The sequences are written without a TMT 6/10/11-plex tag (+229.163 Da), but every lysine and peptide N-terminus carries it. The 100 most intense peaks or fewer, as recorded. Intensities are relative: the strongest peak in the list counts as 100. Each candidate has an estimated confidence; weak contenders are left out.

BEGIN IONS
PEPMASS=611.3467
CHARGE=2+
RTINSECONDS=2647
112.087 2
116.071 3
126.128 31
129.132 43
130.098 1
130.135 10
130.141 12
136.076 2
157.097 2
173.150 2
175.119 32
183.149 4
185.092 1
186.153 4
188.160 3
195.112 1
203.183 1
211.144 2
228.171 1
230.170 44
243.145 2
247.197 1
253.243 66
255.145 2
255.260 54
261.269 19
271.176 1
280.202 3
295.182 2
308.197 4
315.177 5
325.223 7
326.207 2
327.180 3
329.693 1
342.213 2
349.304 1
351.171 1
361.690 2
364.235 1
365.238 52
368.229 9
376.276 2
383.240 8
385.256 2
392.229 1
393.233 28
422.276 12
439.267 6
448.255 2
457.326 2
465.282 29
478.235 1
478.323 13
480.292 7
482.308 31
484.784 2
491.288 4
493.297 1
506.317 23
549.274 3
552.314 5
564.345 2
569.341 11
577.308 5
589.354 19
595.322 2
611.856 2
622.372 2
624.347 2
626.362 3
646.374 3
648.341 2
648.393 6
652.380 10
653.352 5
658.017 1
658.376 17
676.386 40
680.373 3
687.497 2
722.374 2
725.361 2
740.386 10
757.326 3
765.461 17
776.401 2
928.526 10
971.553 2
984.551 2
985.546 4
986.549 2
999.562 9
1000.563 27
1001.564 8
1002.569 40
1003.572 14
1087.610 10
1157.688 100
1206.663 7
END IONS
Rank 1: YLM[+15.9949]SPPIR 0.99
Modifications: oxidation on M3; Matched intensity: 47%; Cleavages seen: 6 of 7; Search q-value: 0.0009; Observed mass: 1220.679 Da; Residues whose order the peaks leave open: P6-I7
What each peak is:
112.087 → R-NH3 immonium
126.128 → tag reporter
129.132 → tag reporter
130.135 → tag reporter
130.141 → tag reporter
136.076 → Y immonium
175.119 → y(1)
230.170 → whole tag
271.176 → y(2)-NH3
308.197 → int(PPI)
365.238 → a(1)
368.229 → y(3)-NH3
385.256 → y(3)
393.233 → b(1)
465.282 → y(4)-NH3
478.323 → a(2)
482.308 → y(4)
506.317 → b(2)
552.314 → y(5)-NH3
569.341 → y(5)
589.354 → b(3)-CH4SO
652.380 → y(6)-CH4SO
653.352 → b(3)
676.386 → b(4)-CH4SO
722.374 → b(4)-H2O
740.386 → b(4)
765.461 → y(7)-CH4SO

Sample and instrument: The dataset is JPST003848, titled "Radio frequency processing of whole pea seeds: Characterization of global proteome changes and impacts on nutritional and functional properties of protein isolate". Organism(s): Lathyrus oleraceus subsp. oleraceus. Sample details: material: seed protein isolate. The protease here was trypsin. The instrument in this experiment was Q Exactive.